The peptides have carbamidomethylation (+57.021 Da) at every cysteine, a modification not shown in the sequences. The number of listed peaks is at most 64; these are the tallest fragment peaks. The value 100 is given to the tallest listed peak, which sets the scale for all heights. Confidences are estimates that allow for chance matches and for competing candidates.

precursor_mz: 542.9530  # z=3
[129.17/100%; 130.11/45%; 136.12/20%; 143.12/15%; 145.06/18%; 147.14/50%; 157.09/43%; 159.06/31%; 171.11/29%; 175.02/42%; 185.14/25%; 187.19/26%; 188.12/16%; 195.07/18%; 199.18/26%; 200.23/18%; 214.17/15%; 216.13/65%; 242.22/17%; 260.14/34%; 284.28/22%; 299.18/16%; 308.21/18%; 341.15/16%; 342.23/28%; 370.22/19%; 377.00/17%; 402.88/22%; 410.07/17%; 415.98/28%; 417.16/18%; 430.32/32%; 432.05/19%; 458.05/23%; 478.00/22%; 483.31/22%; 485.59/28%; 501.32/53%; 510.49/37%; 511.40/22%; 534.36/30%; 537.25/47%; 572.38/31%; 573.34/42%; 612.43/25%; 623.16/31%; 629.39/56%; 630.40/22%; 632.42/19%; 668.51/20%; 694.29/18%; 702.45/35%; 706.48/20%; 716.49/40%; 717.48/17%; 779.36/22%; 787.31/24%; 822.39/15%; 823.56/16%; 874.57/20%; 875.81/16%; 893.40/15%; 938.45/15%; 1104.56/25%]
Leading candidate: TNIGHTESASGAAGLIK (99%)
Chemical formula: C68H115N21O25 | Intensity explained: 42% | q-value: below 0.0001 | Protein: Polyketide synthase (pks, Q3L885) | Position in protein: 1902-1918 | Precursor neutral mass: 1625.837 Da | Order not shown by the fragments: T1-N2, I3-H5, T6-E7, S8-A9
Fragment matches:
mz,ion
129.17,y1-H2O
147.14,y1
187.19,y3^2
216.13,b2
242.22,y2-H2O
260.14,y2
430.32,y4
483.31,y5-H2O
501.32,y5
537.25,parent-H2O^3
572.38,y6
612.43,y13-H2O^2 or y7-NH3
629.39,y7
630.40,y7 13C
706.48,y15^2
716.49,y8
717.48,y8 13C
822.39,b8-H2O
874.57,y10
893.40,b9-H2O
1104.56,y12

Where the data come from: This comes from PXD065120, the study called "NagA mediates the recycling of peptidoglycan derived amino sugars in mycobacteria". This one is from Mycolicibacterium smegmatis. Conditions of this sample: material: whole cells; medium: Middlebrook 7H9; time: mid-exponential phase (OD600 0.8); genotype: nagA deletion mutant. Enzymatic digestion was performed using trypsin. The measurements were made on Orbitrap Fusion. Fragment tolerance: 0.5 m/z.